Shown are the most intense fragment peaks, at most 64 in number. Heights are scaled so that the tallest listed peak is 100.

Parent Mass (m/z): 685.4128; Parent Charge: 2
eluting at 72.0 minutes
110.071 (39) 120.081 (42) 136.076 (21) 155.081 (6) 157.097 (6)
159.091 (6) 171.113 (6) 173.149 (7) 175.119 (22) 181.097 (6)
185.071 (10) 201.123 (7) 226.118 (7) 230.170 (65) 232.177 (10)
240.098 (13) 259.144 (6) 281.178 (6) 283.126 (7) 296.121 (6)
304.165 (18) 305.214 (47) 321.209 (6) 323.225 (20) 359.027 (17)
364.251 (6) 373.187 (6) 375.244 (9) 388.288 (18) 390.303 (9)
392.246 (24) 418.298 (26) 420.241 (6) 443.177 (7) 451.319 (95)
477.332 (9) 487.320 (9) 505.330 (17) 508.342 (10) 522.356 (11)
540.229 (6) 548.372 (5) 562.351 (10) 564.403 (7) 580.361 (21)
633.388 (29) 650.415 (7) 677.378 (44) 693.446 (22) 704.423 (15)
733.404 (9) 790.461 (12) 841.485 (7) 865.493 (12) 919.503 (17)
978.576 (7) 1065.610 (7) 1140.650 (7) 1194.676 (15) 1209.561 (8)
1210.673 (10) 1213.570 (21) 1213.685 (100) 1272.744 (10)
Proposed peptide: [TMTpro]-SLGDLEK[TMTpro]
Probability correct: 0.99
Calculated mass: 1368.8110 Da
Precursor error: +0.1 ppm
Neutral mass: 1368.811 Da
Peak labels:
  451.319 y1
  305.214 tag ion
  677.378 b4
  392.246 b1
  693.446 y3
  580.361 y2
  505.330 b2
  919.503 b6
  865.493 y5
  790.461 b5
  562.351 b3
  487.320 b2-H2O
  477.332 a2
  978.576 y6
  364.251 a1

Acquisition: In terms of species, the sample is from Mus musculus. Experimental condition: material: chondrocytes; extract: total protein (unenriched); fraction: 04. The protease used was trypsin. The experiment used Orbitrap Fusion Lumos as its mass spectrometer.